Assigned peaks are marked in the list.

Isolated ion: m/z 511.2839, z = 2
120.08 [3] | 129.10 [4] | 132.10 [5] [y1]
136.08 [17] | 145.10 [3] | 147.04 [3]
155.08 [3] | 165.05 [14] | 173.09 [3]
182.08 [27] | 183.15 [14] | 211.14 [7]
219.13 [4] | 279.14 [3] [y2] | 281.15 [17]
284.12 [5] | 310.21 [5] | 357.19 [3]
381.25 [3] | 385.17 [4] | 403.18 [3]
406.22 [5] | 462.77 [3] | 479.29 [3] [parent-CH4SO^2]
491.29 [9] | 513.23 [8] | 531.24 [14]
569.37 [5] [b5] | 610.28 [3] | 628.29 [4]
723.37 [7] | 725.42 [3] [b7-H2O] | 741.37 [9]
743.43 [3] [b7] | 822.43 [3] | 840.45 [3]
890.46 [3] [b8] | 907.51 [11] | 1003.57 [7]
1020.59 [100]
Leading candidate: KEVLVSSM[Oxidation]L
Probability correct: 90%
PTMs: oxidation on M8
Elemental formula: C44H80N10O15S
Monoisotopic mass: 1020.5525 Da
Precursor error: +0.7 ppm
Bonds covered: 3 of 8
Protein match: Transmembrane protein 39B (TMEM39B, Q9GZU3)
Protein positions: 287-295
Organism: Homo sapiens
Order not fixed by the main ion series: K1-V5
Likely co-fragmented peptide: ATETQPIVY, charge 2, m/z 511.26; its peaks: b2 at 173.09, y1 at 182.08, y2 at 281.15, b4 at 403.18, y4 at 491.29, b5 at 531.24, b6 at 628.29, b7 at 741.37

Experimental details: Organism of origin: Homo sapiens. Sample details: material: primary tumor tissue (colon); clinical group: colorectal adenocarcinoma; extract: HLA class I peptides (W6/32 immunoprecipitation). Note that the peptides were measured with no protease digestion. The measurements were made on Orbitrap Ascend.